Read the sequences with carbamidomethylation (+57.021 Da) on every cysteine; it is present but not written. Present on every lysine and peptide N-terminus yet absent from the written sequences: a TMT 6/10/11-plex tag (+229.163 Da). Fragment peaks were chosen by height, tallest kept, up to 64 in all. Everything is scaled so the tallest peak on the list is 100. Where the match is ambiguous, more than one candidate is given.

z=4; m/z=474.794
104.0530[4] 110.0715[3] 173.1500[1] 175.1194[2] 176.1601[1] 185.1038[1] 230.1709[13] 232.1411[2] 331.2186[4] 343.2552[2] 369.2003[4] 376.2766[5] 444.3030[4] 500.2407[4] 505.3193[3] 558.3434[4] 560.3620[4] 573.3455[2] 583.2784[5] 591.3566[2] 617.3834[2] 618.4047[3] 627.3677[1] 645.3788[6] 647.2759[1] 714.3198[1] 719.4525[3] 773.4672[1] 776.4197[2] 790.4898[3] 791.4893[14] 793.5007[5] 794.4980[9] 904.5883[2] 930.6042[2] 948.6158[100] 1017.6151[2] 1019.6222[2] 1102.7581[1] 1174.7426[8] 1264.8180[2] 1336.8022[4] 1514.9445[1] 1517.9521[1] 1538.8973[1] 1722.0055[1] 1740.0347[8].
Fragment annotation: y1 +K 376.28, y3 +PS 560.36, b1 +T 331.22, b7 1336.80, cleaved tag 230.17
Call: TTIYKRDPSK
Confidence in the match: 0.90
Modified residues: only the fixed ones; Chemical formula: C77[13C]12H149N18[15N]3O23; Calculated mass: 1895.1449 Da; Intensity explained: 11%; From protein: Proliferation-associated protein 2G4 (PA2G4, Q9UQ80); Position in protein: 244-253; Observed mass: 1895.147 Da; Residues the ladder does not order: T2-D7, P8-S9

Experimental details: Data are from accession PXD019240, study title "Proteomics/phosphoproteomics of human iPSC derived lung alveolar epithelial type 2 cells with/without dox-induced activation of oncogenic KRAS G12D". Derived from Homo sapiens. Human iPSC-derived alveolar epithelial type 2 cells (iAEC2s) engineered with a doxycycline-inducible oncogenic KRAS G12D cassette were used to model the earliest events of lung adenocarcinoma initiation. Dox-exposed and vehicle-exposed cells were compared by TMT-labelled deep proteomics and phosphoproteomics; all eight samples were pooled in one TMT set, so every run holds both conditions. Digested with trypsin. Spectra from Q Exactive HF-X. The peak lists were processed by MaxQuant, which moves fragments of known charge to their 1+ m/z.